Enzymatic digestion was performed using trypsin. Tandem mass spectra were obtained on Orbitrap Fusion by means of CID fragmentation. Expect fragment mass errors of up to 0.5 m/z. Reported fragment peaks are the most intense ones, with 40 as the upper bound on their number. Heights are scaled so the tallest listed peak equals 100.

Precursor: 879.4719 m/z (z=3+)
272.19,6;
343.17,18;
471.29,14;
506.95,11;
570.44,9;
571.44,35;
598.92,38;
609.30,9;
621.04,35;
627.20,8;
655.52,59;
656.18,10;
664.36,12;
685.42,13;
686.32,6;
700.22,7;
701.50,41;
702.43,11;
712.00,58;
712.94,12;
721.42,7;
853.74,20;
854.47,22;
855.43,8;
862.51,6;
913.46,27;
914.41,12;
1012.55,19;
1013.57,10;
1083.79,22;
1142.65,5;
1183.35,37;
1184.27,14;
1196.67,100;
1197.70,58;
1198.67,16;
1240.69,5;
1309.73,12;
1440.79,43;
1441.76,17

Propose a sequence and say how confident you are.
[TMT6plex]-AEVTAPDVEVSLPSVEVDVQAPR
Confidence: secure

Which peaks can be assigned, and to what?
272.19 [y2] | 343.17 [y3] | 471.29 [y4] | 506.95 [y9^2 or b8^2] | 570.44 [y5] | 571.44 [b9^2] | 598.92 [y11^2] | 621.04 [b10^2] | 655.52 [y12^2] | 664.36 [b11^2] | 685.42 [y6] | 686.32 [y6+i] | 701.50 [b5] | 702.43 [b5+i] | 712.00 [b12-H2O^2] | 853.74 [b15-H2O^2 or y16-H2O^2] | 913.46 [y8 or b7] | 1012.55 [y9 or b8] | 1083.79 [b19^2] | 1183.35 [b21^2] | 1196.67 [y11] | 1197.70 [y11+i] | 1240.69 [b10] | 1309.73 [y12] | 1440.79 [b12] | 1441.76 [b12+i]

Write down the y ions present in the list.
y2, y3, y4, y5, y6, y11 and y12.